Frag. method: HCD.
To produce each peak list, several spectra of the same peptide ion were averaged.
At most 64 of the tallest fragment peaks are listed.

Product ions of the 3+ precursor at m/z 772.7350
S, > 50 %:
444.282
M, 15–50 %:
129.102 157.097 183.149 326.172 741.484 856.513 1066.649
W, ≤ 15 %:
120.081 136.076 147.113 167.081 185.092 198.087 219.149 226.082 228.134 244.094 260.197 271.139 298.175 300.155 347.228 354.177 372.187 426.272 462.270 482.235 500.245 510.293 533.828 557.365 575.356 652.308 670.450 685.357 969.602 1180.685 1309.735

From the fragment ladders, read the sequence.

The precursor ion at m/z 772.7350 carries charge 3+, so its neutral mass is 2315.183 Da.

y series, reading in from the C-terminus, initial value water plus a proton (19.018):
y1 147.113: +128.095 = K
y2 260.197: +113.084 = L/I
y3 347.228: +87.031 = S
y4 444.282: +97.054 = P
y5 557.365: +113.083 = L/I
y6 670.450: +113.085 = L/I
y7 741.484: +71.034 = A
y8 856.513: +115.029 = D
y9 969.602: +113.089 = L/I
y10 1066.649: +97.047 = P
y11 1180.685: +114.036 = N
y12 1309.735: +129.050 = E
Last y ion to MH+: 1006.46 = a gap (residues unknown)

b ions, from the N-terminus, starting at a proton (1.007):
b? 157.097: +156.090 = possibly R, or G + V (order not shown)
b? 271.139: +114.042 = N
b? 372.187: +101.048 = T
b? 500.245: +128.058 = Q

From b 500.245, y 1309.735 and the neutral mass: 507.22 = a gap (residues unknown)

From these steps alone: <156.090>NTQ<507.22>ENPLDALLPSLK. L = Leu or Ile.

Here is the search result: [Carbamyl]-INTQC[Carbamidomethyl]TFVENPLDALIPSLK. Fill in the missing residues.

- [Carbamyl]-I: calculated 156.090, observed 156.090
- C[Carbamidomethyl]TFV: calculated 507.215, observed 507.22
The peptide's calculated mass is 2315.183 Da.

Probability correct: 0.99
Annotation: 120.081 -> imm F, 129.102 -> a1, 147.113 -> y1, 157.097 -> b1, 167.081 -> int PS-H2O, 185.092 -> int PS, 226.082 -> int EN-H2O, 244.094 -> int EN, 260.197 -> y2, 271.139 -> b2, 298.175 -> int IPS, 300.155 -> int LDA, 326.172 -> int PLD, 347.228 -> y3, 354.177 -> b3-H2O, 372.187 -> b3, 426.272 -> y4-H2O, 444.282 -> y4, 482.235 -> b4-H2O, 500.245 -> b4, 510.293 -> int PLDAL, 533.828 -> y10^2, 557.365 -> y5, 670.450 -> y6, 741.484 -> y7, 856.513 -> y8, 969.602 -> y9, 1066.649 -> y10, 1180.685 -> y11, 1309.735 -> y12